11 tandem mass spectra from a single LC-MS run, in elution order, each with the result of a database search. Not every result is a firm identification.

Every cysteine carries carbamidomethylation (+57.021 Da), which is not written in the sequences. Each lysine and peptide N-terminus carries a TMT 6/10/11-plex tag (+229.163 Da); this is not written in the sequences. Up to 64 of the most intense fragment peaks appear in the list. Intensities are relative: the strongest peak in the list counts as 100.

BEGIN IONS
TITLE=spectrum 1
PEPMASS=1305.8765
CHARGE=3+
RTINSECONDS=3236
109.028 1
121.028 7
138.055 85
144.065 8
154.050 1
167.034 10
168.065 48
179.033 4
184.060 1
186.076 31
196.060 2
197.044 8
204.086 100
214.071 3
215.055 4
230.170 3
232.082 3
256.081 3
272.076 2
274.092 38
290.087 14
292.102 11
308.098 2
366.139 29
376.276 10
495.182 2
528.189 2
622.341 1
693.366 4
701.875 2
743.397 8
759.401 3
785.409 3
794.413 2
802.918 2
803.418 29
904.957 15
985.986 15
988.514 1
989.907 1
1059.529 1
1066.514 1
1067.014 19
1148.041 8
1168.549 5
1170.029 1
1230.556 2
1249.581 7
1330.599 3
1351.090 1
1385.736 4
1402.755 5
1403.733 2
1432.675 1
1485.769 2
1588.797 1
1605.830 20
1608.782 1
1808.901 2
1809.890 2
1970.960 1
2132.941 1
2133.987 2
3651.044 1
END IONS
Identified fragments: 138.055 (HexNAc fragment); 144.065 (HexNAc fragment); 168.065 (HexNAc-2H2O); 186.076 (HexNAc-H2O); 204.086 (HexNAc); 230.170 (tag ion); 274.092 (NeuAc-H2O); 290.087 (NeuGc-H2O); 292.102 (NeuAc); 308.098 (NeuGc); 366.139 (HexHexNAc); 376.276 (y1); 528.189 (Hex2HexNAc); 622.341 (y3); 701.875 (Y0^2+); 759.401 (y4); 803.418 (Y1^2+); 904.957 (Y2^2+); 985.986 (Y3^2+); 988.514 (y6); 1059.529 (y7); 1067.014 (Y4^2+); 1148.041 (Y5^2+); 1402.755 (Y0); 1605.830 (Y1); 1808.901 (Y2); 1809.890 (Y2 13C); 1970.960 (Y3)
Leading candidate: N[+2511.8628]ATQHMDK isolated at M+1 (0.90)
Modifications: an N-glycan of composition HexNAc4Hex5NeuAc2NeuGc1 on N1
Monoisotopic mass: 3913.6068 Da
Neutral mass: 3914.608 Da (M+1 peak)
Order not fixed by the main ion series: T3-Q4, M6-D7

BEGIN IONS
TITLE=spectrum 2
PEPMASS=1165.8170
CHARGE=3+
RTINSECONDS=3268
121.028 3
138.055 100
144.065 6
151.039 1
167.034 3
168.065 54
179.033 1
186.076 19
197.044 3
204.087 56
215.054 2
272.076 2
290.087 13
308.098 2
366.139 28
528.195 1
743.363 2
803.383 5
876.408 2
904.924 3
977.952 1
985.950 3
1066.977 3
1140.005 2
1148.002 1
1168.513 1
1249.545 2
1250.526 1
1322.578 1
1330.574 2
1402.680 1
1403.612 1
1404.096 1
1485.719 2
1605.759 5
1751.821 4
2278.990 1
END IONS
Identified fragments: no ion series assigned
Leading candidate: no peptide assigned
Neutral mass: 3494.429 Da

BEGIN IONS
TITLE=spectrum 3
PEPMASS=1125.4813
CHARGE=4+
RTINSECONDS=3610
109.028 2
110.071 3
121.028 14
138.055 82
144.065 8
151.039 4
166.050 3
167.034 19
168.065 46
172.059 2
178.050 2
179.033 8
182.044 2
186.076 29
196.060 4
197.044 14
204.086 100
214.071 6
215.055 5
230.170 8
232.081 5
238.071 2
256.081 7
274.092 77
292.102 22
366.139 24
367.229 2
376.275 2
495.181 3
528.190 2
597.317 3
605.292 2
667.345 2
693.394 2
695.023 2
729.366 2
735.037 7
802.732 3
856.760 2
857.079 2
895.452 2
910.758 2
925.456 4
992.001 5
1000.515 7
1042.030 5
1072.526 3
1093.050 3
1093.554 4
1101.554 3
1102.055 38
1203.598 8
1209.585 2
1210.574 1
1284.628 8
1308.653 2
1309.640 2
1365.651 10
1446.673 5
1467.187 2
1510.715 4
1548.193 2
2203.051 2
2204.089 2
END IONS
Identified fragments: 110.071 (Imm-H); 138.055 (HexNAc fragment); 144.065 (HexNAc fragment); 168.065 (HexNAc-2H2O); 186.076 (HexNAc-H2O); 204.086 (HexNAc); 230.170 (tag ion); 366.139 (HexHexNAc); 367.229 (b1); 376.275 (y1); 528.190 (Hex2HexNAc); 597.317 (b3); 605.292 (b8^2+); 667.345 (Y0^3+); 735.037 (Y1^3+); 802.732 (Y2^3+); 910.758 (Y4^3+); 925.456 (b6); 1000.515 (Y0^2+); 1072.526 (b7); 1102.055 (Y1^2+); 1203.598 (Y2^2+); 1209.585 (b8); 1284.628 (Y3^2+); 1308.653 (b9); 1365.651 (Y4^2+); 1446.673 (Y5^2+); 1510.715 (b11)
Leading candidate: HTEQAEFHVSDNK with an N-glycan of about 2499 Da, composition not settled (0.90)
Neutral mass: 4497.896 Da

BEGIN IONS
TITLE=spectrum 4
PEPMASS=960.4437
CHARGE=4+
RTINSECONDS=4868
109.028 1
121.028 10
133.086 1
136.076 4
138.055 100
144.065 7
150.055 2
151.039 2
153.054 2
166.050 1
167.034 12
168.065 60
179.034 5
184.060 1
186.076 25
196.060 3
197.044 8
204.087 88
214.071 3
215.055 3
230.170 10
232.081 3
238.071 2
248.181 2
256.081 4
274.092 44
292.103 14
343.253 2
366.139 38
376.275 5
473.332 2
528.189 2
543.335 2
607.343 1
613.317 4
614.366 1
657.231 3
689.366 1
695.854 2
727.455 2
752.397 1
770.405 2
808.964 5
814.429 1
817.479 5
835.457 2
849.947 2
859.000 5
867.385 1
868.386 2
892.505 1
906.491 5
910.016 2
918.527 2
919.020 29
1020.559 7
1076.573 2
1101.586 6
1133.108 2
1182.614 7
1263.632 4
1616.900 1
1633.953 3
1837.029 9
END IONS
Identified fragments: 138.055 (HexNAc fragment); 144.065 (HexNAc fragment); 168.065 (HexNAc-2H2O); 186.076 (HexNAc-H2O); 204.087 (HexNAc); 230.170 (tag ion); 274.092 (NeuAc-H2O); 292.103 (NeuAc); 343.253 (b1); 366.139 (HexHexNAc); 376.275 (y1); 528.189 (Hex2HexNAc); 543.335 (b3); 614.366 (b4); 657.231 (HexHexNAcNeuAc); 727.455 (b5); 817.479 (Y0^2+); 919.020 (Y1^2+); 1020.559 (Y2^2+); 1101.586 (Y3^2+); 1182.614 (Y4^2+); 1263.632 (Y5^2+); 1633.953 (Y0); 1837.029 (Y1)
Leading candidate: LAEALTTSQNK, glycosylated (about 2205 Da of glycan, composition uncertain) (0.90)
Neutral mass: 3837.746 Da

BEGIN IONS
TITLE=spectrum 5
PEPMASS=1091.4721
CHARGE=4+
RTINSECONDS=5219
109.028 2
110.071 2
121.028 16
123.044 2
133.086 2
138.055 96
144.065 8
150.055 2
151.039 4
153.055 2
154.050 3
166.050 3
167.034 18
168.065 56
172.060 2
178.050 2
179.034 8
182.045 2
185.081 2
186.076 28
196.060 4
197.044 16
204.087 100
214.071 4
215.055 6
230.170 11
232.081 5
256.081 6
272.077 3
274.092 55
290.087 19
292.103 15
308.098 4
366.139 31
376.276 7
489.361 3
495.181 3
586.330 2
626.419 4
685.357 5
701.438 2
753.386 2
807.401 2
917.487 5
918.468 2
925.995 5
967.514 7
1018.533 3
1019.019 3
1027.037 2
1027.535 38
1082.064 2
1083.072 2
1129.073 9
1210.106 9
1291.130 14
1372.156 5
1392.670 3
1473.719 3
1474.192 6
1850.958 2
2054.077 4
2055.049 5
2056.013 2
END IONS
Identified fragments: 110.071 (Imm-H); 138.055 (HexNAc fragment); 144.065 (HexNAc fragment); 168.065 (HexNAc-2H2O); 186.076 (HexNAc-H2O); 204.087 (HexNAc); 230.170 (tag ion); 274.092 (NeuAc-H2O); 290.087 (NeuGc-H2O); 292.103 (NeuAc); 308.098 (NeuGc); 366.139 (HexHexNAc); 376.276 (y1); 489.361 (y2); 626.419 (y3); 685.357 (Y1^3+); 925.995 (Y0^2+); 1027.535 (Y1^2+); 1129.073 (Y2^2+); 1210.106 (Y3^2+); 1291.130 (Y4^2+); 1372.156 (Y5^2+); 1850.958 (Y0); 2054.077 (Y1)
Leading candidate: NENFN[+2511.8628]FTEHLK (0.90)
Modifications: an N-glycan of composition HexNAc4Hex5NeuAc2NeuGc1 on N5
Monoisotopic mass: 4361.8356 Da
Neutral mass: 4361.859 Da
Order not fixed by the main ion series: N1-E8

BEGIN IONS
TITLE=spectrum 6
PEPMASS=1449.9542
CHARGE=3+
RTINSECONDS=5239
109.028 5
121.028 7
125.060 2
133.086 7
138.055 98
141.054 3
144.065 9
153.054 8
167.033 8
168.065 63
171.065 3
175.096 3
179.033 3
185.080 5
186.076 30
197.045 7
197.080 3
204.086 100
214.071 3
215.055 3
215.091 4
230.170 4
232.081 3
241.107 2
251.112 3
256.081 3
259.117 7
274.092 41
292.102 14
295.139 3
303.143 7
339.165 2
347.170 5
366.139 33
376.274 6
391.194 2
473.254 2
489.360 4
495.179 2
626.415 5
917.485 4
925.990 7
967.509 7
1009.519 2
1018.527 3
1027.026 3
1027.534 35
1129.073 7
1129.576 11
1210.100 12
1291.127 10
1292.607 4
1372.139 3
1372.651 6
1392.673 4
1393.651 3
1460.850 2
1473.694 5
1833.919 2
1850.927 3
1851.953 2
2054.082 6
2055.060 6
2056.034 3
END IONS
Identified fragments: 138.055 (HexNAc fragment); 144.065 (HexNAc fragment); 168.065 (HexNAc-2H2O); 186.076 (HexNAc-H2O); 204.086 (HexNAc); 230.170 (tag ion); 274.092 (NeuAc-H2O); 292.102 (NeuAc); 366.139 (HexHexNAc); 376.274 (y1); 473.254 (b2); 489.360 (y2); 626.415 (y3); 925.990 (Y0^2+); 1027.534 (Y1^2+); 1129.073 (Y2^2+); 1129.576 (Y2^2+ 13C); 1210.100 (Y3^2+); 1291.127 (Y4^2+); 1372.139 (Y5^2+); 1372.651 (Y5^2+ 13C); 2054.082 (Y1)
Leading candidate: NENFN[+2495.8679]FTEHLK isolated at M+1 (0.90)
Modifications: an N-glycan of composition HexNAc4Hex5NeuAc3 on N5
Monoisotopic mass: 4345.8407 Da
Neutral mass: 4346.841 Da (M+1 peak)
Order not fixed by the main ion series: N1-E2, N3-E8

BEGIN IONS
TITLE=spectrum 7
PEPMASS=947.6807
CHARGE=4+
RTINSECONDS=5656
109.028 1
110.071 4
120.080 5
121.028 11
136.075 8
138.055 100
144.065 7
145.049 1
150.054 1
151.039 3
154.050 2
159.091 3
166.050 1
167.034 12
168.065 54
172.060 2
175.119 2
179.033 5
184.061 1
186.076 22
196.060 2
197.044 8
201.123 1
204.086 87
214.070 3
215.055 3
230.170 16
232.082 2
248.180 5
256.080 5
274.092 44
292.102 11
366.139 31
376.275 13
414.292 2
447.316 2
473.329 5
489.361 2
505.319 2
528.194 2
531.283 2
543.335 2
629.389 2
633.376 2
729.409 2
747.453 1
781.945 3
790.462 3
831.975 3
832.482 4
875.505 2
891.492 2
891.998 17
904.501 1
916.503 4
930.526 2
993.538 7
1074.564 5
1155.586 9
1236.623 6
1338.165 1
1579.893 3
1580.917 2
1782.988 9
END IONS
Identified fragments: 120.080 (Imm-F); 138.055 (HexNAc fragment); 144.065 (HexNAc fragment); 168.065 (HexNAc-2H2O); 186.076 (HexNAc-H2O); 204.086 (HexNAc); 230.170 (tag ion); 274.092 (NeuAc-H2O); 292.102 (NeuAc); 366.139 (HexHexNAc); 376.275 (y1); 505.319 (y2); 528.194 (Hex2HexNAc); 633.376 (y3); 790.462 (Y0^2+); 875.505 (y5); 891.998 (Y1^2+); 930.526 (b6-NH3); 993.538 (Y2^2+); 1074.564 (Y3^2+); 1155.586 (Y4^2+); 1236.623 (Y5^2+); 1579.893 (Y0); 1782.988 (Y1)
Leading candidate: FNLTEIQEK carrying about 2206 Da of N-glycan of unsettled composition, taking the precursor as the M+2 isotope peak (0.90)
Neutral mass: 3786.694 Da

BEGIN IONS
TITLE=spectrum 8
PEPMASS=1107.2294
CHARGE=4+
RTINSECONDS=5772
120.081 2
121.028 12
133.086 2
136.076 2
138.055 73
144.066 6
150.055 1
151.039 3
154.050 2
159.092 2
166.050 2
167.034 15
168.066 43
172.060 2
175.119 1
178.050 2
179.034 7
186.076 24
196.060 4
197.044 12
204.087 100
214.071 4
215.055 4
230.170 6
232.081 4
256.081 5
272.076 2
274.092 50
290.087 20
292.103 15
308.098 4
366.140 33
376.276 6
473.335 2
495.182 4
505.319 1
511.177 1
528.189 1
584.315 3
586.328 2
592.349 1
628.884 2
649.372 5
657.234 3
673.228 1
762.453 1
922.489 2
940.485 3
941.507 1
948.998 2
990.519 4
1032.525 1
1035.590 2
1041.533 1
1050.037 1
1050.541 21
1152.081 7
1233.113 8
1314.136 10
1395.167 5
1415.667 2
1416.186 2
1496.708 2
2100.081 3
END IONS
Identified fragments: 138.055 (HexNAc fragment); 144.066 (HexNAc fragment); 168.066 (HexNAc-2H2O); 186.076 (HexNAc-H2O); 204.087 (HexNAc); 230.170 (tag ion); 274.092 (NeuAc-H2O); 292.103 (NeuAc); 366.140 (HexHexNAc); 376.276 (y1); 505.319 (y2); 528.189 (Hex2HexNAc); 592.349 (y3); 649.372 (y4); 657.234 (HexHexNAcNeuAc); 762.453 (y5); 922.489 (y6); 948.998 (Y0^2+); 1050.541 (Y1^2+); 1152.081 (Y2^2+); 1233.113 (Y3^2+); 1314.136 (Y4^2+); 1395.167 (Y5^2+); 2100.081 (Y1)
Leading candidate: NSSLCALCIGSEK with an N-glycan of about 2529 Da, composition not settled (0.90)
Neutral mass: 4424.888 Da

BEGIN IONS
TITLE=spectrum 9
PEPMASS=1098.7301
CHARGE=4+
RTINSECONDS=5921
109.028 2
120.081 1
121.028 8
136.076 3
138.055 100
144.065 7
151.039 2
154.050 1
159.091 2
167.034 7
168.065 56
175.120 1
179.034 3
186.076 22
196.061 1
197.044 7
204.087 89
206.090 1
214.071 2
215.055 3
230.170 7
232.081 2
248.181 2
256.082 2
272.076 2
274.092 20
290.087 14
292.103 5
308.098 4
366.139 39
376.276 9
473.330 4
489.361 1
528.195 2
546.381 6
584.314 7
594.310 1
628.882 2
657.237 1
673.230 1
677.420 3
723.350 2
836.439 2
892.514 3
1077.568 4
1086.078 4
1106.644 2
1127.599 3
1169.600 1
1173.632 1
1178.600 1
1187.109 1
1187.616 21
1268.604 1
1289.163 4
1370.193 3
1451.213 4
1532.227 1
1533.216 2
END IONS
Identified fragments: 136.076 (Imm-Y); 138.055 (HexNAc fragment); 144.065 (HexNAc fragment); 168.065 (HexNAc-2H2O); 186.076 (HexNAc-H2O); 204.087 (HexNAc); 230.170 (tag ion); 274.092 (NeuAc-H2O); 290.087 (NeuGc-H2O); 292.103 (NeuAc); 308.098 (NeuGc); 366.139 (HexHexNAc); 376.276 (y1); 489.361 (y2); 528.195 (Hex2HexNAc); 546.381 (y3); 594.310 (b3); 657.237 (HexHexNAcNeuAc); 677.420 (y4); 723.350 (b4); 836.439 (b5); 892.514 (y6); 1086.078 (Y0^2+); 1106.644 (y8); 1187.616 (Y1^2+); 1289.163 (Y2^2+); 1370.193 (Y3^2+); 1451.213 (Y4^2+); 1532.227 (Y5^2+)
Leading candidate: SNYELN[+2220.7674]DTLSQMGIK (0.90)
Modifications: an N-glycan of composition HexNAc4Hex5NeuAc1NeuGc1 on N6
Monoisotopic mass: 4390.9019 Da
Neutral mass: 4390.891 Da
Order not fixed by the main ion series: S1-Y3, N6-D7, T8-L9, S10-Q11

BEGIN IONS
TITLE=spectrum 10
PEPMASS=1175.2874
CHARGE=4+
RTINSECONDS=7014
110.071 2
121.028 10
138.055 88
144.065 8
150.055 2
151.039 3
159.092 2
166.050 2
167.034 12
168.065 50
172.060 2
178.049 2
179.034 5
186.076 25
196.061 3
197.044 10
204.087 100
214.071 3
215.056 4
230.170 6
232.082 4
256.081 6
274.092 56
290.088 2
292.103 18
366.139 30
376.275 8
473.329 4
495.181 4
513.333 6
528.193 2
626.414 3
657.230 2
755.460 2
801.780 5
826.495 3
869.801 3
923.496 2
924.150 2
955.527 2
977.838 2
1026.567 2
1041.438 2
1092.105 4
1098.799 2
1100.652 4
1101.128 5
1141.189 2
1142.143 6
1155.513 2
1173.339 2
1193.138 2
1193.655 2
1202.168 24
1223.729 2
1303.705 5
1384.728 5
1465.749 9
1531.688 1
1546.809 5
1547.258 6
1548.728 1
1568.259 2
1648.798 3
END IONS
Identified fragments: 110.071 (Imm-H); 138.055 (HexNAc fragment); 144.065 (HexNAc fragment); 168.065 (HexNAc-2H2O); 186.076 (HexNAc-H2O); 204.087 (HexNAc); 230.170 (tag ion); 274.092 (NeuAc-H2O); 292.103 (NeuAc); 366.139 (HexHexNAc); 376.275 (y1); 513.333 (y2); 528.193 (Hex2HexNAc); 626.414 (y3); 657.230 (HexHexNAcNeuAc); 755.460 (y4); 801.780 (Y1^3+); 826.495 (y5); 923.496 (Y3^3+); 955.527 (y6); 1026.567 (y7); 1202.168 (Y1^2+); 1303.705 (Y2^2+); 1384.728 (Y3^2+); 1465.749 (Y4^2+)
Leading candidate: GLGFN[+2495.8679]LTELAEAEIHK isolated at M+2 (0.90)
Modifications: an N-glycan of composition HexNAc4Hex5NeuAc3 on N5
Monoisotopic mass: 4695.0984 Da
Neutral mass: 4697.120 Da (M+2 peak)
Order not fixed by the main ion series: G1-L9

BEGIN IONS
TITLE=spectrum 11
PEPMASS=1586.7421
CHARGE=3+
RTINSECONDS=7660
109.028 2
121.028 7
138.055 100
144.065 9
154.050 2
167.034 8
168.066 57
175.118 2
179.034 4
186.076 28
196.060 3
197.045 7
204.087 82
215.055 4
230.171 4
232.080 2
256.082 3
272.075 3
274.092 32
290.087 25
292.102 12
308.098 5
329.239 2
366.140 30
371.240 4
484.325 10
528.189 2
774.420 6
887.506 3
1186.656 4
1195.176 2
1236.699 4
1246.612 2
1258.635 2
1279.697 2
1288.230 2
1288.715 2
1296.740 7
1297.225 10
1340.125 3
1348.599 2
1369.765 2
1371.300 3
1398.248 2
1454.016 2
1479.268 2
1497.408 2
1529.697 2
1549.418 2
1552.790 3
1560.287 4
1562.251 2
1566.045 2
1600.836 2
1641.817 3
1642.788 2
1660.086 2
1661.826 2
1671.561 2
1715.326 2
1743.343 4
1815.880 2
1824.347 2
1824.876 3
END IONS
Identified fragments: 138.055 (HexNAc fragment); 144.065 (HexNAc fragment); 168.066 (HexNAc-2H2O); 175.118 (y1); 186.076 (HexNAc-H2O); 204.087 (HexNAc); 230.171 (tag ion); 274.092 (NeuAc-H2O); 290.087 (NeuGc-H2O); 292.102 (NeuAc); 308.098 (NeuGc); 329.239 (b1); 366.140 (HexHexNAc); 371.240 (y3); 484.325 (y4); 528.189 (Hex2HexNAc); 774.420 (b5); 887.506 (b6); 1195.176 (Y0^2+); 1288.715 (y11); 1398.248 (Y2^2+)
Leading candidate: VTN[+2366.8253]ETLTLTFTVLQDIPVR isolated at M+2 (0.90)
Modifications: an N-glycan of composition HexNAc4Hex5Fuc1NeuAc1NeuGc1 on N3
Monoisotopic mass: 4755.1720 Da
Neutral mass: 4757.204 Da (M+2 peak)
Order not fixed by the main ion series: T2-T5, T7-L8, T9-D15, P17-V18

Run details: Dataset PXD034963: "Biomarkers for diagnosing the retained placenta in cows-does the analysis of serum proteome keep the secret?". Organism: Bos taurus. Serum proteins (35 µg) reduced with DTT, alkylated with iodoacetamide, acetone-precipitated, trypsin-digested, TMT sixplex labelled with pooled internal standard; nanoLC on C18 50 cm column, 120 min gradient, Q Exactive DDA. Recorded for this sample: material: serum; time: 12-24 h after calving; mixed groups: retained placenta and physiologic puerperium samples plus pooled internal standard. Proteins were digested with trypsin. Which instrument? Q Exactive.